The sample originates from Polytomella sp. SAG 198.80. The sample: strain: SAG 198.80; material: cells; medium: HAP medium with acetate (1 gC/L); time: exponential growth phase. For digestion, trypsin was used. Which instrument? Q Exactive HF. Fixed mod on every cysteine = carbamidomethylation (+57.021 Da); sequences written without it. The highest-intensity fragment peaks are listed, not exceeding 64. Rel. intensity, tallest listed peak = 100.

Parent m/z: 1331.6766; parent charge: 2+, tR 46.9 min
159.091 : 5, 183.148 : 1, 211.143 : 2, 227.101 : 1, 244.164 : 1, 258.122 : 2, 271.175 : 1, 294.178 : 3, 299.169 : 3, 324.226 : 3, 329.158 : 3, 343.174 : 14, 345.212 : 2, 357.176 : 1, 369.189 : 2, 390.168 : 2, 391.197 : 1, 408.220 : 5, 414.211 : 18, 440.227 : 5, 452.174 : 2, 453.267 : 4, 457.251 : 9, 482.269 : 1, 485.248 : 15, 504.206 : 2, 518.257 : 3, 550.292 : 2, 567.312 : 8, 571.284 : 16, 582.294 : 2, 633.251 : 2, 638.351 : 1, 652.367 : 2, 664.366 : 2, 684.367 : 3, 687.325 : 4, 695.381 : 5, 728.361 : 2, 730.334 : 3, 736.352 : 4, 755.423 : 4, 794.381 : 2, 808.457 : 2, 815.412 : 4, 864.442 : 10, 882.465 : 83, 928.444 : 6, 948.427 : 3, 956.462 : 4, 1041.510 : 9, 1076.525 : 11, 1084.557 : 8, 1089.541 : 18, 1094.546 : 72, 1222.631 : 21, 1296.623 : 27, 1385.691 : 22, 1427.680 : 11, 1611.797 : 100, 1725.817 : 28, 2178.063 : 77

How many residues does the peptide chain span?
The peptide is 23 residues long.

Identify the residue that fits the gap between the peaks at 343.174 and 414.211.
The interval measures 71.037 and matches alanine (A), residue mass 71.037.

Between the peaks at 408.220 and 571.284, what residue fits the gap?
Peak-to-peak difference 163.064; matches tyrosine (Y), residue mass 163.063.

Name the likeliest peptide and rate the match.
{"GVWAAPLIENPEYKPDPTIYNFK": "almost certain, 99%"}

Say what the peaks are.
y2 (294.178) | y3 (408.220) | y4 (571.284) | y5 (684.367) | y7 (882.465) | y9 (1094.546) | y10 (1222.631) | y11 (1385.691) | y13 (1611.797) | y14 (1725.817) | y18 (2178.063) | y18^2 (1089.541) | b3 (343.174) | b4 (414.211) | b5 (485.248) | b6 (582.294) | b7 (695.381) | b8 (808.457) | y3-NH3 (391.197) | y7-H2O (864.442) | y9-H2O (1076.525) | a5 (457.251) | int. PL-CO (183.148) | int. PL (211.143) | int. PE (227.101) | int. WA (258.122) | int. PLI (324.226) | int. WAA (329.158) | int. IEN (357.176) | int. PLIE (453.267) | int. NPEY (504.206) | int. PEYK (518.257) | int. PLIEN (567.312) | int. PDPTIY (687.325) | int. PEYKPD (730.334) | imm(W) (159.091)

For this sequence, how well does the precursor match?
The mass error is -3.5 ppm, as the calculated m/z is 1331.6812.